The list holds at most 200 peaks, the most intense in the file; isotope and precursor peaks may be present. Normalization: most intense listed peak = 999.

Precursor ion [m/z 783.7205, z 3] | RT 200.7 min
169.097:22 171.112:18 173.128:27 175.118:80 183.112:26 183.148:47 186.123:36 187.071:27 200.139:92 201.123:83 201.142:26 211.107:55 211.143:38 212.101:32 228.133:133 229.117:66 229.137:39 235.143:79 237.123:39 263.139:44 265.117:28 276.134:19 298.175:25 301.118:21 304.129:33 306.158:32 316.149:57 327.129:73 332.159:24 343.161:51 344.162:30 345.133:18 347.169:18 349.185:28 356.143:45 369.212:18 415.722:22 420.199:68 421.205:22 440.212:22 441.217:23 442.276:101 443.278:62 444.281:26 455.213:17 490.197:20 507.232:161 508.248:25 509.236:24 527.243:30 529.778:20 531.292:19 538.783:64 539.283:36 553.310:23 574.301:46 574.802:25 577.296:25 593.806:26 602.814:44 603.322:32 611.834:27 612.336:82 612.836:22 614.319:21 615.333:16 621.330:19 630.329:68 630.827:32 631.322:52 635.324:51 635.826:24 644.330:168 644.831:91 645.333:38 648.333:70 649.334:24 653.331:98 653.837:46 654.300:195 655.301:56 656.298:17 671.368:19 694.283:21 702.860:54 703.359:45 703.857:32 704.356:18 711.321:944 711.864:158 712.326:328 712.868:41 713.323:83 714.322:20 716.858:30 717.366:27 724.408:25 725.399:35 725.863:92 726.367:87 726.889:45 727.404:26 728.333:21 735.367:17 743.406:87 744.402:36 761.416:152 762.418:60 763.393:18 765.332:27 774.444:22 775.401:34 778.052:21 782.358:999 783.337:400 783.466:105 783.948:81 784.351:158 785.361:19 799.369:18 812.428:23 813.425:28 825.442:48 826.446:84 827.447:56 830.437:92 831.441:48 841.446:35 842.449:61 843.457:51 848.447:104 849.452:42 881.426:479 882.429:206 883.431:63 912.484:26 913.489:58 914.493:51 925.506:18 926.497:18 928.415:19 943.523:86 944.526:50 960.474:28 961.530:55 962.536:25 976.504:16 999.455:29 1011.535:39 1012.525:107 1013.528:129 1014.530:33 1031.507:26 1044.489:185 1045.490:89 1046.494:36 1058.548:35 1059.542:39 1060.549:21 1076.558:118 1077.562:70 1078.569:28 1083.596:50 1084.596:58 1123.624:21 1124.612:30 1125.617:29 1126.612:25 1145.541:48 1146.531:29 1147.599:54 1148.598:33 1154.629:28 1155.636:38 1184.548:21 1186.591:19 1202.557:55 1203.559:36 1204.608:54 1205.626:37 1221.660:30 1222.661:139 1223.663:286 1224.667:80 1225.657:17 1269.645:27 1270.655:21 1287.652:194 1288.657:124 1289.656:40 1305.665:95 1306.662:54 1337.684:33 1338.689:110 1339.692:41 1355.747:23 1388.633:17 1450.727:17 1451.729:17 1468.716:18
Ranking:
  EVYK(cam)ALSIDAGTYVAGFSNMR (70%)
Measured neutral mass: 2348.140 Da
Fragment assignments:
175.12: y(1)
306.16: y(2)
420.20: y(3)
507.23: y(4)
654.30: y(5)
711.32: y(6)
881.43: y(8)
441.22: y(8)^2
1044.49: y(9)
1145.54: y(10)
1202.56: y(11)
1388.63: y(13)
229.12: b(2)
577.30: b(4)
648.33: b(5)
761.42: b(6)
848.45: b(7)
961.53: b(8)
1076.56: b(9)
538.78: b(9)^2
1147.60: b(10)
574.30: b(10)^2
1204.61: b(11)
602.81: b(11)^2
1305.67: b(12)
653.33: b(12)^2
1468.72: b(13)
765.33: y(7)-NH3
1184.55: y(11)-H2O
211.11: b(2)-H2O
743.41: b(6)-H2O
830.44: b(7)-H2O
415.72: b(7)-H2O^2
943.52: b(8)-H2O
1058.55: b(9)-H2O
529.78: b(9)-H2O^2
593.81: b(11)-H2O^2
1287.65: b(12)-H2O
644.33: b(12)-H2O^2
1450.73: b(13)-H2O
725.86: b(13)-H2O^2
775.40: b(14)-H2O^2
201.12: a(2)
778.05: prec-NH3^3
171.11: int(VA)
187.07: int(DA)
228.13: int(VAG)
235.14: int(VY-CO)
237.12: int(TY-CO)
263.14: int(VY)
265.12: int(TY)
276.13: int(AGF)
316.15: int(SID)
349.19: int(YK(cam))
421.21: int(GTYV)
229.14: int(VAG) 13C
539.28: b(9)^2 13C
574.80: b(10)^2 13C
644.83: b(12)-H2O^2 13C
645.33: b(12)-H2O^2 13C2
649.33: b(5) 13C
653.84: b(12)^2 13C
655.30: y(5) 13C
656.30: y(5) 13C2
712.33: y(6) 13C
726.37: b(13)-H2O^2 13C
762.42: b(6) 13C
831.44: b(7)-H2O 13C
849.45: b(7) 13C
882.43: y(8) 13C
883.43: y(8) 13C2
944.53: b(8)-H2O 13C
962.54: b(8) 13C
1045.49: y(9) 13C
1046.49: y(9) 13C2
1059.54: b(9)-H2O 13C
1060.55: b(9)-H2O 13C2
1077.56: b(9) 13C
1078.57: b(9) 13C2
1148.60: b(10) 13C
1203.56: y(11) 13C
1288.66: b(12)-H2O 13C
1289.66: b(12)-H2O 13C2
1306.66: b(12) 13C
1451.73: b(13)-H2O 13C

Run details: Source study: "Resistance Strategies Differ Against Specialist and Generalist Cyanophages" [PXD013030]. Experimental condition: organism: Synechococcus; treatment: cyanophage infection. Peptides were generated by digestion with trypsin. These are HCD spectra acquired on Q Exactive.